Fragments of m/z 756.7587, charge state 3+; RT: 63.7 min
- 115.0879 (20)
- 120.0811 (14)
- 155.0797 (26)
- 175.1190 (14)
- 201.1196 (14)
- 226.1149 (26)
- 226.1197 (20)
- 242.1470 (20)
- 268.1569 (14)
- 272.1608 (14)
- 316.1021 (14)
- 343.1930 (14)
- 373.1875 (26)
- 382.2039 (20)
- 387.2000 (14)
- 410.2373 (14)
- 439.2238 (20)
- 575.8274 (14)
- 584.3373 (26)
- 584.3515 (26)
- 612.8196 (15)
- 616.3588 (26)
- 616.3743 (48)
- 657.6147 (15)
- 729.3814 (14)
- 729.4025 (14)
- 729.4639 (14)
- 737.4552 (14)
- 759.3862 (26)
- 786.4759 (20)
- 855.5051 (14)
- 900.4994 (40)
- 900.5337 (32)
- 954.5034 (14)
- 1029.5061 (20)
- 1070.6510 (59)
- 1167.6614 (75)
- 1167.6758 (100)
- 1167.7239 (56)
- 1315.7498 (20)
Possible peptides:
1) AAVTPAFAPQFPGLNGLGLSIAR: low
2) AAVTPAFAPQFPGLNGLGLSLAR: low
Explained peaks (first sequence):
115.0879 → a2
120.0811 → Imm-F
155.0797 → int PG
175.1190 → y1
201.1196 → int VT
226.1197 → int PQ
242.1470 → b3
272.1608 → int AVT
343.1930 → b4
373.1875 → int PQF
382.2039 → int PGLN
387.2000 → int PAFA
439.2238 → int PGLNG
575.8274 → y12-NH3²⁺
584.3515 → y12²⁺
616.3743 → y6
729.4025 → b8
729.4639 → y7
786.4759 → y8
900.5337 → y9
954.5034 → b10
1070.6510 → y11
1167.6758 → y12

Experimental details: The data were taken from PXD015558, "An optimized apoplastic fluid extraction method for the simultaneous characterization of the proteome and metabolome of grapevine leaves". The sample was taken from Vitis vinifera. The digestion used trypsin. Spectra from TripleTOF 6600.